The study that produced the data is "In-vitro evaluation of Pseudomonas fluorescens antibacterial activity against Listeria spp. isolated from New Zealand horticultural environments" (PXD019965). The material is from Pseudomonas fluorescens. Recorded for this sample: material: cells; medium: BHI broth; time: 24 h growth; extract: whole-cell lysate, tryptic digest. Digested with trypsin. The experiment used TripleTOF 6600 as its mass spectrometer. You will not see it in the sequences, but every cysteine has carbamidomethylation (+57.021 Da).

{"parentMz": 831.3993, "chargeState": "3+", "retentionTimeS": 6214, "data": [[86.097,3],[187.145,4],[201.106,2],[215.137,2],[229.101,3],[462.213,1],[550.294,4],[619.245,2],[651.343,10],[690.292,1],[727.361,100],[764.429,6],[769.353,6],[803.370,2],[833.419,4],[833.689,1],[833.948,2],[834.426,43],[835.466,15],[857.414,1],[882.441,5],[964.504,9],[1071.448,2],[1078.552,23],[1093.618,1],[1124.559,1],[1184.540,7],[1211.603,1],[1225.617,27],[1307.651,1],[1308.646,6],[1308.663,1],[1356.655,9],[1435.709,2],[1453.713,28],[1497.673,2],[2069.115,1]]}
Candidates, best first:
#1 WFQPGPNDELPSEILDAYCLK [90%]
Precursor mass error: +1.2 ppm | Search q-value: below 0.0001 | Stretches of unproven order: W1-Q3, P4-N7, D8-E9, D16-K21
What each peak is: 86.097 is imm(L/I), 462.213 is b3, 769.353 is y6, 833.419 is y14^2, 882.441 is y7, 1071.448 is b9, 1124.559 is y9, 1184.540 is b10, 1211.603 is y10, 1308.646 is y11, 1497.673 is b13